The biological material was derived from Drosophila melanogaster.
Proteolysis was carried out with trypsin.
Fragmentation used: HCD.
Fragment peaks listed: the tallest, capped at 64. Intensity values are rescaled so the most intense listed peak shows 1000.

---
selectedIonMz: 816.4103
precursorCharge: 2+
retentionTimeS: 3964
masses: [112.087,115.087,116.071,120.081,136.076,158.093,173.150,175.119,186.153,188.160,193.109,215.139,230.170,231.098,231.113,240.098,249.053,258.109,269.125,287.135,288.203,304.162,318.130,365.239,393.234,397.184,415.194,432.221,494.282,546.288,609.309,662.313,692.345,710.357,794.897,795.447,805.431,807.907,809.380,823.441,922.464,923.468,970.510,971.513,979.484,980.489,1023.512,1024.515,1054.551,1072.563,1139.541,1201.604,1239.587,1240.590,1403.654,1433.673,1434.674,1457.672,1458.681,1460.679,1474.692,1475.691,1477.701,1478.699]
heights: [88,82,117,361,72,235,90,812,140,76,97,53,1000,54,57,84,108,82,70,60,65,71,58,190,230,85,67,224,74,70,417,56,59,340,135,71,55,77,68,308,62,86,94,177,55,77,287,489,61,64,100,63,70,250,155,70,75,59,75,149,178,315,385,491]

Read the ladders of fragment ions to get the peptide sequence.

Precursor at m/z 816.4103 and 2+, hence neutral mass 1630.806 Da.

y ladder, starting at 19.018 for water plus a proton, read from the C-terminus:
y1 175.119: +156.101 = R
y2 304.162: +129.043 = E
y3 432.221: +128.059 = Q
y5 662.313: +230.092 = tentatively E + T, or M + V, order unknown
y6 809.380: +147.067 = F
y7 922.464: +113.084 = L/I
y8 1023.512: +101.048 = T
y10 1239.587: +216.075 = tentatively D + T, or E + S, order unknown
Difference between MH+ and the last y ion: 392.23 = Y with the terminal +229.16

Reading the b ions from the N-terminus, with a proton (1.007) as the start:
b1 393.234: +392.227 = Y with the terminal +229.16
b2 494.282: +101.048 = T
b3 609.309: +115.027 = D
b4 710.357: +101.048 = T
b5 823.441: +113.084 = L/I
b6 970.510: +147.069 = F

Together the steps give [TMT6plex]-YTDTLF<gap 230.092>QER, with each open stretch written as its mass. Leu and Ile weigh the same, so both are written L.

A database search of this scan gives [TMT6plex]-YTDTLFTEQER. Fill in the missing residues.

- TE: calculated 230.090, observed 230.092
Its calculated mass is 1630.804 Da, and the precursor gives 1630.806.

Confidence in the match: 99%
Fragment ions:
- 175.12: y1
- 304.16: y2
- 432.22: y3
- 662.31: y5
- 809.38: y6
- 922.46: y7
- 1023.51: y8
- 1239.59: y10
- 393.23: b1
- 494.28: b2
- 609.31: b3
- 710.36: b4
- 823.44: b5
- 970.51: b6
- 158.09: y1-17
- 287.14: y2-17
- 415.19: y3-17
- 692.35: b4-18
- 805.43: b5-18
- 365.24: a1
- 795.45: a5
- 215.14: int(TL)
- 231.10: int(TE)
- 240.10: int(EQ-18)
- 258.11: int(EQ)
- 318.13: int(TDT)
- 112.09: imm(R-17)
- 120.08: imm(F)
- 136.08: imm(Y)
- 230.17: cleaved tag